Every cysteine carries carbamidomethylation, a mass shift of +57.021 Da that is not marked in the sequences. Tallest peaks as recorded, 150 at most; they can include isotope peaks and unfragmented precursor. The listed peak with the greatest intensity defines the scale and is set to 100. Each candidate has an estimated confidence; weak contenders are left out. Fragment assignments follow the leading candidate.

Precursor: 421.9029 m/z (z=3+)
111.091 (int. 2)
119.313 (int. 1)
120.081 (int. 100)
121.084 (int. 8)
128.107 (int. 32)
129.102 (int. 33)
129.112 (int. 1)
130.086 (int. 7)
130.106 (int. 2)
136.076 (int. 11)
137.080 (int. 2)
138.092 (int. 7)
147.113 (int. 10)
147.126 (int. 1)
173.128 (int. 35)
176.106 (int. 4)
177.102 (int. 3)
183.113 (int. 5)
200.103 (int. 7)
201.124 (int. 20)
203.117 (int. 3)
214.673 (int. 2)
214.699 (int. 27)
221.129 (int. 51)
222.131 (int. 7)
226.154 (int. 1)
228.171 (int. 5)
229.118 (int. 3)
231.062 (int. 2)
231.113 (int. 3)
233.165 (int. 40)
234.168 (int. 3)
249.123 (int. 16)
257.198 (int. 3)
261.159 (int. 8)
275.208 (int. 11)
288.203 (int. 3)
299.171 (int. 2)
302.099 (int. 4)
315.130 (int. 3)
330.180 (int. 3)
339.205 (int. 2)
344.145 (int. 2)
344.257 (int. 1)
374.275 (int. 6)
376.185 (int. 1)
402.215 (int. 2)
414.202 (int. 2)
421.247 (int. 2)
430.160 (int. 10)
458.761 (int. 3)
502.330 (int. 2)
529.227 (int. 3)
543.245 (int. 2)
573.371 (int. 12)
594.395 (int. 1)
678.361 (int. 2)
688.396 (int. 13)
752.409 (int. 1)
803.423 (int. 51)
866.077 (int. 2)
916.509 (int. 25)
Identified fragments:
mz,ion
147.11,y1 +K
275.21,y2 +K
374.28,y3 +V
502.33,y4 +Q
573.37,y5 +A
688.40,y6 +D
803.42,y7 +D
402.22,y7^2
916.51,y8 +L
458.76,y8^2
201.12,b2 +VT
129.10,y1-18
130.09,y1-17
257.20,y2-18
183.11,b2-18
330.18,b3-18
173.13,a2
200.10,int AQ
221.13,int TF-28
228.17,int VK
229.12,int LD
231.06,int DD
231.11,int TF-18
233.17,int FL-28
249.12,int TF
261.16,int FL
299.17,int AQV
302.10,int DDA
315.13,int DAQ
344.15,int LDD
376.19,int FLD
430.16,int DDAQ
120.08,F immonium
121.08,F immonium iso1
130.11,y1-18 iso1
222.13,int TF-28 iso1
234.17,int FL-28 iso1
Likeliest peptide: VTFLDDAQVKK (prob. 0.99)
PTMs: none; Molecular formula: C57H94N14O18; Calculated monoisotopic mass: 1262.6871 Da; Share of listed intensity explained: 81%; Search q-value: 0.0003

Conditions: Sample origin: Brachypodium distachyon. Conditions of this sample: material: leaf; health: healthy; extract: co-immunoprecipitation eluate, in-gel trypsin digest. Digestion of the proteins employed trypsin. The mass spectrometer was Q Exactive HF. Peaks come from MaxQuant's processed lists, in which most multiply charged fragments are given as 1+.